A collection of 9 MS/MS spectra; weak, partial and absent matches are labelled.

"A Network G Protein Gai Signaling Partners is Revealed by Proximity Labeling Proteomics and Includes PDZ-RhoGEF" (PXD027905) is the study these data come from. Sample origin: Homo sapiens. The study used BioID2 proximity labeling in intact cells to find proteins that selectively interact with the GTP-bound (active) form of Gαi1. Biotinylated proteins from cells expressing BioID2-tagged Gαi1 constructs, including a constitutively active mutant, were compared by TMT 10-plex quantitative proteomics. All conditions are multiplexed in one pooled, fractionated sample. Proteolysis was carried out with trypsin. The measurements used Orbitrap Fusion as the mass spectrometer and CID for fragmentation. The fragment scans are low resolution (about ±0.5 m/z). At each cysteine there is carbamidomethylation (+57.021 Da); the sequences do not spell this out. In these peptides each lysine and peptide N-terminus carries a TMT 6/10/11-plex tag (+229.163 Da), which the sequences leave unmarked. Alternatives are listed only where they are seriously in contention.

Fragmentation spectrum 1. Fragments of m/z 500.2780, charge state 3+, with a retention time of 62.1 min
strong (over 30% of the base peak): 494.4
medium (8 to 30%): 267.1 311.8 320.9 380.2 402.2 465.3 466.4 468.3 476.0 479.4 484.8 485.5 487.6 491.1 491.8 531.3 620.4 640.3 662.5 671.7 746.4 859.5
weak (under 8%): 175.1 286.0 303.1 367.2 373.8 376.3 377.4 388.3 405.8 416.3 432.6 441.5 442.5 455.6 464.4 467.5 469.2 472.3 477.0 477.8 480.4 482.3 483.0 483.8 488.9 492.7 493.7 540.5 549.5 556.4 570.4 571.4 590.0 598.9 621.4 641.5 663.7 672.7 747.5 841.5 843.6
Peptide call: SVN[Deamidated]SAGLHTVQR
Conf.: near certain
Next best: -
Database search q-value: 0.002 | Order not shown by the fragments: S1-V2, S4-A5, H8-T9
Fragment ions:
| m/z | ion |
|---|---|
| 175.1 | y1 |
| 303.1 | y2 |
| 402.2 | y3 |
| 640.3 | y5 |
| 320.9 | y5^2 |
| 405.8 | y7^2 |
| 484.8 | y9^2 |
| 416.3 | b2 |
| 531.3 | b3 |
| 746.4 | b6 |
| 859.5 | b7 |
| 598.9 | b10^2 |
| 476.0 | y9-H2O^2 |
| 388.3 | a2 |
| 494.4 | parent-H2O^3 |
| 641.5 | y5 M+1 |
| 747.5 | b6 M+1 |

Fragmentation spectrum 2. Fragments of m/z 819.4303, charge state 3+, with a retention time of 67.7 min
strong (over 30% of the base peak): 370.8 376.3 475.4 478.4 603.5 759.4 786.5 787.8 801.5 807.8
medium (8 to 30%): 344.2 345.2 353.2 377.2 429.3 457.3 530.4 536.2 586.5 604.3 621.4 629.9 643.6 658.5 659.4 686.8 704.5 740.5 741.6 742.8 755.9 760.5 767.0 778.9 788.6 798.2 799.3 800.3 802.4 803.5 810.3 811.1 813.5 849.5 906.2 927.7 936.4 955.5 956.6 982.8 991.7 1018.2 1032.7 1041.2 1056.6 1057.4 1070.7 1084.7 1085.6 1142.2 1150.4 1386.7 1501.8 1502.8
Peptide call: NSVQTPVENSTN[Deamidated]SQHQVK
Conf.: toss-up
Next best: NSVQTPVENSTNSQ[Deamidated]HQVK (toss-up)
Localization is not certain.
Fragment ions under the best match:
| m/z | ion |
|---|---|
| 376.3 | y1 |
| 475.4 | y2 |
| 603.5 | y3 |
| 740.5 | y4 |
| 370.8 | y4^2 |
| 1070.7 | y7 |
| 629.9 | y9^2 |
| 686.8 | y10^2 |
| 849.5 | y13^2 |
| 344.2 | b1 |
| 530.4 | b3 |
| 658.5 | b4 |
| 759.4 | b5 |
| 1084.7 | b8 |
| 643.6 | b10^2 |
| 1386.7 | b11 |
| 927.7 | b15^2 |
| 991.7 | b16^2 |
| 1041.2 | b17^2 |
| 1056.6 | a8 |
| 478.4 | y6^2 or b7^2 |
| 586.5 | y8^2 or y3-NH3 |
| 955.5 | b7 or y6 |
| 1501.8 | y11 or b12 |
| 813.5 | parent-H2O^3 |
| 377.2 | y1 M+1 |
| 604.3 | y3 M+1 |
| 1085.6 | b8 M+1 |

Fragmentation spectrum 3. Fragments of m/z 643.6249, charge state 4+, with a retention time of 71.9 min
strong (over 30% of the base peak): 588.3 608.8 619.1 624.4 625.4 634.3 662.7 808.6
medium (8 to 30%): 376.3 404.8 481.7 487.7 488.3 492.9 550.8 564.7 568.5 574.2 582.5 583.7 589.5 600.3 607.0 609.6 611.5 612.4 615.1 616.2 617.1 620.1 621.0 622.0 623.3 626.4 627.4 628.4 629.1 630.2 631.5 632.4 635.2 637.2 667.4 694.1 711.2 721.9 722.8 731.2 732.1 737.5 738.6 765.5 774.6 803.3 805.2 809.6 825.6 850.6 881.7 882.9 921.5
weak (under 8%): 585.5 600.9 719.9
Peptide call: YLSSGIATSHSAKPPTHK picked at isotope +2
Conf.: near certain
Next best: -
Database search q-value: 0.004 | Order not shown by the fragments: Y1-G5, A12-K13, P14-H17
Fragment ions:
| m/z | ion |
|---|---|
| 376.3 | y1 |
| 808.6 | y5 |
| 619.1 | y7^2 |
| 662.7 | y8^2 |
| 731.2 | y9^2 |
| 774.6 | y10^2 |
| 737.5 | b5 |
| 850.6 | b6 |
| 921.5 | b7 |
| 667.4 | b11^2 |
| 881.7 | b13^2 |
| 588.3 | b13^3 |
| 809.6 | y5 M+1 |

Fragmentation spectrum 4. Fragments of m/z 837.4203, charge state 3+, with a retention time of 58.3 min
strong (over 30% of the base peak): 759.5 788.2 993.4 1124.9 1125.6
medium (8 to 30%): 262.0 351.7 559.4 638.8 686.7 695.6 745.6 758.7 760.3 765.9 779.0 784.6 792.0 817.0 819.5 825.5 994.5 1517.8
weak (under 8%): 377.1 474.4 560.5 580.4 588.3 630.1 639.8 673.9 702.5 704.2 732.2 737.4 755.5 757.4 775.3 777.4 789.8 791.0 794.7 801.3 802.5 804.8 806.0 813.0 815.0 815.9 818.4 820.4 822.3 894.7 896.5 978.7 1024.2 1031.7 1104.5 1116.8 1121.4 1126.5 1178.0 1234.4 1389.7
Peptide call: KDGSGGASGTLQPSSGGGSSN[Deamidated]SR
Conf.: near certain
Next best: -
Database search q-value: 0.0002 | Order not shown by the fragments: K1-D2, G3-A7, S8-G9, S14-S19, S22-R23
Fragment ions:
| m/z | ion |
|---|---|
| 262.0 | y2 |
| 377.1 | y3 |
| 896.5 | y10 |
| 993.4 | y11 |
| 1121.4 | y12 |
| 1234.4 | y13 |
| 702.5 | b2 |
| 351.7 | b2^2 |
| 1031.7 | b7 |
| 588.3 | b9^2 |
| 638.8 | b10^2 |
| 1389.7 | b11 |
| 695.6 | b11^2 |
| 1517.8 | b12 |
| 1024.2 | b19^2 |
| 1124.9 | b21^2 |
| 686.7 | b11-H2O^2 |
| 559.4 | a1 |
| 759.5 | b3 or b12^2 |
| 994.5 | y11 M+1 |

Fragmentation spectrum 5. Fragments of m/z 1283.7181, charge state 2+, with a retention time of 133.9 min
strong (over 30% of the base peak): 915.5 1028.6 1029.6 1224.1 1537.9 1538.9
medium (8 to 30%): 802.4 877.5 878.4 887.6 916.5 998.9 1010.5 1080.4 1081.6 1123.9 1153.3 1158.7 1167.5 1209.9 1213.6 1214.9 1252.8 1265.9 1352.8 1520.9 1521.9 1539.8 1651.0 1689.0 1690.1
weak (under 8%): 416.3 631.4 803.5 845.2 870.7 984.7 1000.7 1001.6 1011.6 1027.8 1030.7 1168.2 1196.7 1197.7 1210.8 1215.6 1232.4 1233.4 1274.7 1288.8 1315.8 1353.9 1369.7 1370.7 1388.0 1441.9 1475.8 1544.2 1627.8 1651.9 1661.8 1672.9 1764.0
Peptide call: VSSQGNLIPARPAPAPPLYSSLT picked at isotope +1
Conf.: near certain
Next best: -
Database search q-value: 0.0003 | Order not shown by the fragments: V1-S2, S3-Q4, G5-N6, P9-A10, P12-A13, P14-A15, P16-L18, Y19-S20, S21-L22
Fragment ions:
| m/z | ion |
|---|---|
| 877.5 | y8 |
| 1213.6 | y12 |
| 1369.7 | y13 |
| 1537.9 | y15 |
| 1651.0 | y16 |
| 1764.0 | y17 |
| 416.3 | b2 |
| 631.4 | b4 |
| 802.4 | b6 |
| 915.5 | b7 |
| 1028.6 | b8 |
| 1196.7 | b10 |
| 1352.8 | b11 |
| 1520.9 | b13 |
| 1689.0 | b15 |
| 998.9 | b18^2 |
| 1123.9 | b20^2 |
| 1224.1 | b22^2 |
| 1010.5 | b8-H2O |
| 887.6 | a7 |
| 1000.7 | a8 |
| 803.5 | b6 M+1 |
| 878.4 | y8 M+1 |
| 916.5 | b7 M+1 |
| 1029.6 | b8 M+1 |
| 1197.7 | b10 M+1 |
| 1353.9 | b11 M+1 |
| 1521.9 | b13 M+1 |
| 1538.9 | y15 M+1 |
| 1651.9 | y16 M+1 |
| 1690.1 | b15 M+1 |

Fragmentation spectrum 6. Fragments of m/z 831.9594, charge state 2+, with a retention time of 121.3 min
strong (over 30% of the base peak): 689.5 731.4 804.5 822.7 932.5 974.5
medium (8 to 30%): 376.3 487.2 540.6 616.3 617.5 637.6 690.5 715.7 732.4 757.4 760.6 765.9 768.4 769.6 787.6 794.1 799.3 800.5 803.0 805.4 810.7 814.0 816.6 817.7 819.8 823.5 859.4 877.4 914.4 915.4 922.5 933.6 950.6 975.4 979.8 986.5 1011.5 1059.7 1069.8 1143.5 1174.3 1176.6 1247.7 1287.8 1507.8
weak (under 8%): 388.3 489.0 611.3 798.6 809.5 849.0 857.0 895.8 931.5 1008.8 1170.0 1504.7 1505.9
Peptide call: WAEDQN[Deamidated]SLLK
Conf.: near certain
Next best: -
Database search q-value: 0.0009 | Order not shown by the fragments: S7-L9
Fragment ions:
| m/z | ion |
|---|---|
| 376.3 | y1 |
| 689.5 | y4 |
| 804.5 | y5 |
| 932.5 | y6 |
| 1176.6 | y8 |
| 1247.7 | y9 |
| 487.2 | b2 |
| 616.3 | b3 |
| 731.4 | b4 |
| 859.4 | b5 |
| 974.5 | b6 |
| 388.3 | a1 |
| 822.7 | parent-H2O^2 |
| 690.5 | y4 M+1 |
| 732.4 | b4 M+1 |
| 805.4 | y5 M+1 |
| 933.6 | y6 M+1 |
| 975.4 | b6 M+1 |

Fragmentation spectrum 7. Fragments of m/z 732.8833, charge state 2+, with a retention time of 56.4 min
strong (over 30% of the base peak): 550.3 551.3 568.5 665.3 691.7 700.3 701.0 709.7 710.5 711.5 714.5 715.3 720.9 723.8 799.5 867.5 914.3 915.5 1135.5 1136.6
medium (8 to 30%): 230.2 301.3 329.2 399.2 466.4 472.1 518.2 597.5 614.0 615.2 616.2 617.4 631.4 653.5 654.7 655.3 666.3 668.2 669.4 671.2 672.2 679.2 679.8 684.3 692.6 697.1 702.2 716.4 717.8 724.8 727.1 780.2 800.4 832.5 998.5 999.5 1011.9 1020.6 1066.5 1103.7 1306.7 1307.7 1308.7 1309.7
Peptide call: VHMSDDSSK picked at isotope +1
Conf.: near certain
Next best: -
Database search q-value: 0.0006 | Order not shown by the fragments: S7-K9
Fragment ions:
| m/z | ion |
|---|---|
| 550.3 | y3 |
| 665.3 | y4 |
| 780.2 | y5 |
| 867.5 | y6 |
| 998.5 | y7 |
| 1135.5 | y8 |
| 568.5 | y8^2 |
| 329.2 | b1 |
| 466.4 | b2 |
| 597.5 | b3 |
| 684.3 | b4 |
| 799.5 | b5 |
| 914.3 | b6 |
| 301.3 | a1 |
| 723.8 | parent-H2O^2 |
| 551.3 | y3 M+1 |
| 999.5 | y7 M+1 |
| 1136.6 | y8 M+1 |

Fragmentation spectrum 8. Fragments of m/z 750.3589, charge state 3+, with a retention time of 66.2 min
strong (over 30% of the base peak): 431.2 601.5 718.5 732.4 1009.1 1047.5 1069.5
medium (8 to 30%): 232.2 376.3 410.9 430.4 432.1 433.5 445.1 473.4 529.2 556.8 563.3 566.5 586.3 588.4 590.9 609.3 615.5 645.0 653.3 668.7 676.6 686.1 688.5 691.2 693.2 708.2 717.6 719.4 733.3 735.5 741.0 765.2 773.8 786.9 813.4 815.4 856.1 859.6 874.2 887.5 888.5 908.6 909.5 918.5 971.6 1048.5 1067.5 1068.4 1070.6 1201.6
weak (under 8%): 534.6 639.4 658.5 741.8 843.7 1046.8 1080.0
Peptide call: SSPSEGLCPPGHHISEDGR picked at isotope +1
Conf.: near certain
Next best: -
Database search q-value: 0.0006 | Order not shown by the fragments: S2-S4, E5-L7, P9-H12, S15-D17, G18-R19
Fragment ions:
| m/z | ion |
|---|---|
| 232.2 | y2 |
| 563.3 | y5 |
| 813.4 | y7 |
| 1201.6 | y11 |
| 601.5 | y11^2 |
| 645.0 | y18^3 |
| 588.4 | b4 |
| 887.5 | b7 |
| 1047.5 | b8 |
| 718.5 | b12^2 |
| 786.9 | b13^2 |
| 843.7 | b14^2 |
| 1009.1 | b17^2 |
| 658.5 | y6-H2O |
| 376.3 | a2 |
| 473.4 | a3 |
| 1048.5 | b8 M+1 |

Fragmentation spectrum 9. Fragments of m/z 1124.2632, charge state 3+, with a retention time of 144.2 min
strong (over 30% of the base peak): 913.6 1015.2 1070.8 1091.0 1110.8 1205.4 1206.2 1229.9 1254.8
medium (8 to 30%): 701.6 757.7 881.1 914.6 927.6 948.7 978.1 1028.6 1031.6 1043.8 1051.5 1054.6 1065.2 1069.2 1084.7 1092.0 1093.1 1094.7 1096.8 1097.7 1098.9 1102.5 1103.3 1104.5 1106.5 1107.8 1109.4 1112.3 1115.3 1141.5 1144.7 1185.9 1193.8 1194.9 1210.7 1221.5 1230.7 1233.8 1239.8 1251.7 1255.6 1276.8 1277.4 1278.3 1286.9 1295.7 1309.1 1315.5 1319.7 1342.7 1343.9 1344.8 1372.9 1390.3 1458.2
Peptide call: RPTDLDVDTLASLLSSN[Deamidated]GCPDPDLVLK
Conf.: toss-up
Next best: -
Fragment ions:
| m/z | ion |
|---|---|
| 701.6 | y4 |
| 913.6 | y6 |
| 1028.6 | y7 |
| 1342.7 | y10 |
| 1065.2 | y18^2 |
| 927.6 | b6 |
| 1141.5 | b8 |
| 1015.2 | b17^2 |
| 1043.8 | b18^2 |
| 1229.9 | b21^2 |
| 914.6 | y6 M+1 |
| 1343.9 | y10 M+1 |